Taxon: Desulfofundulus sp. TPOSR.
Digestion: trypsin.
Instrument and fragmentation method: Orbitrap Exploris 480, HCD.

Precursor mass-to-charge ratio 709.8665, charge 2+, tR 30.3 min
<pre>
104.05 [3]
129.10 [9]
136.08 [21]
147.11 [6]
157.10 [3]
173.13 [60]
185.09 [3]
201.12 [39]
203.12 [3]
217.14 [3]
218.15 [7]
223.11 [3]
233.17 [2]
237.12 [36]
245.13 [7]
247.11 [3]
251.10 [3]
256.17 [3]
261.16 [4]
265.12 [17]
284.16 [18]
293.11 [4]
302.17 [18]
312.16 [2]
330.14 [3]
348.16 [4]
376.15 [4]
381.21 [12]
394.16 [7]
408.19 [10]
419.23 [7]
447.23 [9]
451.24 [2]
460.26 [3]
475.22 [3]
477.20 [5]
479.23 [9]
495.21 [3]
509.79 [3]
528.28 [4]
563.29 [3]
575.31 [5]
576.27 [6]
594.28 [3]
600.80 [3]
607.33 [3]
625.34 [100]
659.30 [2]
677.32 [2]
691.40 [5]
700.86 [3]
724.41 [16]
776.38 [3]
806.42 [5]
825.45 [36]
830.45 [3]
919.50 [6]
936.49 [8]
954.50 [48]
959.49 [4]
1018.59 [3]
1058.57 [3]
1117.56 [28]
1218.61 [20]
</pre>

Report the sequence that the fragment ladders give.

The 2+ precursor ion, m/z 709.8665, has neutral mass 1417.718 Da.

y series, read from the C-terminus, beginning at water plus a proton (19.018):
y1 147.11: +128.09 = K
y2 218.15: +71.04 = A
y3 381.21: +163.06 = Y
y4 528.28: +147.07 = F
y5 625.34: +97.06 = P
y6 724.41: +99.07 = V
y7 825.45: +101.04 = T
y8 954.50: +129.05 = E
y9 1117.56: +163.06 = Y
y10 1218.61: +101.05 = T
Step from the final y ion to the whole peptide (MH+): 200.12 = a mass that would fit L/I + S, or T + V

b ladder from the N-terminus, baseline proton = 1.007:
b2 201.12: +200.11 = a mass that would fit L/I + S, or T + V
b3 302.17: +101.05 = T
b5 594.28: +292.11 = a mass that would fit E + Y

What the steps support is <gap 200.11>TYETVPFYAK; they leave the rest open.

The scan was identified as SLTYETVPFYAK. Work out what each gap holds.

The gap of 200.11 is SL, calculated 200.116.
The whole peptide comes to 1417.713 Da, against 1417.718 measured.

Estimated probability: 0.99
Peak assignments: y_5 = 625.34, a_2 = 173.13, y_8 = 954.50, b_2 = 201.12, y_7 = 825.45, internal TY-CO = 237.12, y_9 = 1117.56, imm(Y) = 136.08, y_10 = 1218.61, b_3 = 302.17, b_3-H2O = 284.16, internal TY = 265.12, y_6 = 724.41, y_3 = 381.21, internal PFY = 408.19, b_4-H2O = 447.23, y_1-H2O = 129.10, internal PFYA = 479.23, y_8-H2O = 936.49, internal PF = 245.13, internal TYE = 394.16, y_2 = 218.15, y_1 = 147.11, b_5-H2O = 576.27, internal YE = 293.11, internal TYE-H2O = 376.15, y_4 = 528.28, internal TYET = 495.21, y_10-H2O²⁺ = 600.80, b_5 = 594.28, parent-H2O²⁺ = 700.86, internal PF-CO = 217.14, internal TY-H2O = 247.11, b_7-H2O = 776.38, b_6-H2O = 677.32